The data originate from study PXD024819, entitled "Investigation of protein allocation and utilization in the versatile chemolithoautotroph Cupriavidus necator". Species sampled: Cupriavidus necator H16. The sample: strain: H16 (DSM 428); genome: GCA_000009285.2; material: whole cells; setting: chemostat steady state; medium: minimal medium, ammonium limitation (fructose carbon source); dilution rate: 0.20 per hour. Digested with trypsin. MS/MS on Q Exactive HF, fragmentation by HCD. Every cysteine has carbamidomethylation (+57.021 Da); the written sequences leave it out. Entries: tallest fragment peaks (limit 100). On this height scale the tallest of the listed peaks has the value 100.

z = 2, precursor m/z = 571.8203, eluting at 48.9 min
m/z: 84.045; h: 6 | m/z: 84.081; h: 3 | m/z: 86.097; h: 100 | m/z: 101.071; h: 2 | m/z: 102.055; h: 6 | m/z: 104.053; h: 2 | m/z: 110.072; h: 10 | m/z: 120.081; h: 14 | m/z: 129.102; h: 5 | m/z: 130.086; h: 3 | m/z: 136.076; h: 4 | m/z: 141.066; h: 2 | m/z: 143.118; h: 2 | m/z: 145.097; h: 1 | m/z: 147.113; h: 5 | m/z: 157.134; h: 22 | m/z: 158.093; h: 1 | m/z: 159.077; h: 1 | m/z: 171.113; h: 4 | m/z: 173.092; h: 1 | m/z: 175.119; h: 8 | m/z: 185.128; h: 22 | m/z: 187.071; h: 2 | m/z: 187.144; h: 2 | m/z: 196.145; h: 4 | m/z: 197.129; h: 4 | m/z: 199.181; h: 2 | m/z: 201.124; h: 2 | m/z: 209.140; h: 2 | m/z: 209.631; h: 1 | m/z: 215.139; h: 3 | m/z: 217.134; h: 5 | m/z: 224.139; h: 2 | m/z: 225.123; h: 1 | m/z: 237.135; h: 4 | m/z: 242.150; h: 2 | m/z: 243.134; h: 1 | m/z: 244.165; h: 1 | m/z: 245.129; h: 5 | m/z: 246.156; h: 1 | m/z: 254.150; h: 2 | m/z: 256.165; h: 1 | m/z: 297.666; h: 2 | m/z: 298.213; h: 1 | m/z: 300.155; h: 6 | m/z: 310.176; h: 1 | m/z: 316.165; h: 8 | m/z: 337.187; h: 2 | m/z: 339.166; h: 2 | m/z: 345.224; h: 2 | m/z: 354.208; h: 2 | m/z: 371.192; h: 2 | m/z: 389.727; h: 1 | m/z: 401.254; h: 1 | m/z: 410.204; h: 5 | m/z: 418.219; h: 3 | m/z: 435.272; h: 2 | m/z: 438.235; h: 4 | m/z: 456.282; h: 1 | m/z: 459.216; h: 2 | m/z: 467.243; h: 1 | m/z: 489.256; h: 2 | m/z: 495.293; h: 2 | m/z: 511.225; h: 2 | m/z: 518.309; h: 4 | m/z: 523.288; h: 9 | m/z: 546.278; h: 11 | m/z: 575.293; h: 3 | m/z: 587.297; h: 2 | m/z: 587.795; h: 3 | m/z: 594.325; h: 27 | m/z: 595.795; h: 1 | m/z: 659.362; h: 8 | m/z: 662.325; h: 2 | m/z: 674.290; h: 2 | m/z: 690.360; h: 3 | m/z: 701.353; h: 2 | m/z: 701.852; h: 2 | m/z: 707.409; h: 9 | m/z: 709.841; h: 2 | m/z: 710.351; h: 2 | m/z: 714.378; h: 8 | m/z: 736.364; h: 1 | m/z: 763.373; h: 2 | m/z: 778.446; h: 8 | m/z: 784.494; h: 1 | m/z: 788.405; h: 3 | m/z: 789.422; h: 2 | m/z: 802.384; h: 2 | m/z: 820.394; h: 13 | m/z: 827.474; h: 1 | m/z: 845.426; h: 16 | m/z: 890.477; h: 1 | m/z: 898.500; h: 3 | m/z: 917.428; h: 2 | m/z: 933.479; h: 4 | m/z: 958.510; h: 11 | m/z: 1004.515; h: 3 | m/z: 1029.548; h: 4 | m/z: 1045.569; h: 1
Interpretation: IALGELGAGWR [about even] or LALGELGAGWR [about even]
The sequence fits with Ile and with Leu.
Measured neutral mass: 1141.626 Da
Ion assignments for the leading candidate:
84.05: immonium E-18
86.10: immonium L/I
102.06: immonium E
143.12: internal-LG-28
157.13: a2
158.09: y1-17
159.08: internal-GE-28
171.11: internal-LG
175.12: y1
185.13: b2
187.07: internal-GE
215.14: internal-EL-28
225.12: internal-EL-18
242.15: internal-ALG
243.13: internal-EL
298.21: b3
300.16: internal-LGE
371.19: internal-ALGE
418.22: y3
489.26: y4
546.28: y5
659.36: y6
707.41: b8-18
788.41: y7
845.43: y8
958.51: y9
1029.55: y10